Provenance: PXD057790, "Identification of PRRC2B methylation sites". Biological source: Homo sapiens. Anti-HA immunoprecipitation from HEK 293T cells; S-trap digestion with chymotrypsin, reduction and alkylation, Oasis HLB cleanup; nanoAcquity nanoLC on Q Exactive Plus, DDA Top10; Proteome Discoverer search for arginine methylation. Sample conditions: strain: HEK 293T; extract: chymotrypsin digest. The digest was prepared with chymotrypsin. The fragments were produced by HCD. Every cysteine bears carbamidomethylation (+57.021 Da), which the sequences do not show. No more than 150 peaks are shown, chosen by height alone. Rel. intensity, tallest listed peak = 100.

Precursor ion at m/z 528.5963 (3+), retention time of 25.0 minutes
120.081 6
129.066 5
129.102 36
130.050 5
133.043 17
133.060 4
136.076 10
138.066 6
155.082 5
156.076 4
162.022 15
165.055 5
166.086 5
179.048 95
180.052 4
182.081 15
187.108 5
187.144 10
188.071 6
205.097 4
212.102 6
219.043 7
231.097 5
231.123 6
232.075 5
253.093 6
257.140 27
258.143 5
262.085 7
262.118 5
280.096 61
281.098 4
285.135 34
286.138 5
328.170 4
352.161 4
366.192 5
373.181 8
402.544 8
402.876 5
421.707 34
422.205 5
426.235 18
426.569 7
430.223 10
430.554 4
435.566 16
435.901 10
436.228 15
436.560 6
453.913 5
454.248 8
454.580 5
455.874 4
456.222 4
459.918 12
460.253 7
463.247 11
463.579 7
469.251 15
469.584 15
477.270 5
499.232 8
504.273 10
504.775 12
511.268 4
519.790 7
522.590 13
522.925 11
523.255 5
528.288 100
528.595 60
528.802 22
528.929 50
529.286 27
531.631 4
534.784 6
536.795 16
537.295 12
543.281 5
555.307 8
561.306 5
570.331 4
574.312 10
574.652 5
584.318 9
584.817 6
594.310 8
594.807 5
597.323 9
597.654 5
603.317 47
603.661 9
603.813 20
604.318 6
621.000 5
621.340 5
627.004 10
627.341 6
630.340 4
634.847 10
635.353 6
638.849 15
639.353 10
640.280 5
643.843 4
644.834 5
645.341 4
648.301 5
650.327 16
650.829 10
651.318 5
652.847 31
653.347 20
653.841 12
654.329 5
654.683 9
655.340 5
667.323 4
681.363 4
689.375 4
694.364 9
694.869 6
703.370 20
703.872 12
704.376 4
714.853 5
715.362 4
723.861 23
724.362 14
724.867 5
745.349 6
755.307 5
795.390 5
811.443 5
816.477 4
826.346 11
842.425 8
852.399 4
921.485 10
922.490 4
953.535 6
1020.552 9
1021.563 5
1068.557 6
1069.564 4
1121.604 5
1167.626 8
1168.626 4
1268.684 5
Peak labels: 179.05 y1+ +C, 280.10 y2+ +T, 543.28 y9++, 650.33 y11++ +VD, 723.86 y12++ +F, 285.14 b2+ +HF, 499.23 b4+ +VD, 328.17 b5++ +R, 953.54 b8+ +LGK, 477.27 b8++, 603.32 b10++ +HD, 652.85 b11++ +V, 703.37 b12++ +T, 262.09 y2-H2O+, 456.22 y8-H2O++, 714.85 y12-H2O++, 366.19 b3-H2O+, 536.80 b9-H2O++, 594.31 b10-H2O++, 643.84 b11-H2O++, 694.36 b12-H2O++, 257.14 a2+, 522.59 p-H2O+++, 528.60 p+++, 253.09 int HD, 352.16 int HDV, 120.08 imm F, 133.04 imm C(cam), 180.05 y1+ 13C, 258.14 a2+ 13C, 281.10 y2+ 13C, 286.14 b2+ 13C, 522.93 p-H2O+++ 13C, 523.26 p-H2O+++ 13C2, 528.93 p+++ 13C, 537.30 b9-H2O++ 13C, 594.81 b10-H2O++ 13C, 603.81 b10++ 13C, 604.32 b10++ 13C2, 650.83 y11++ 13C, 653.35 b11++ 13C, 694.87 b12-H2O++ 13C, 703.87 b12++ 13C, 704.38 b12++ 13C2, 724.36 y12++ 13C, 724.87 y12++ 13C2
Rank 1: HFVDRLGKHDVTC (confidence 99%)
PTMs: only the fixed ones; Monoisotopic mass: 1582.7674 Da; Intensity explained: 45%; Bonds covered: 8 of 12; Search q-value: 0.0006; Taxon: Homo sapiens; Residues whose order the peaks leave open: V3-D4, L6-K8, H9-D10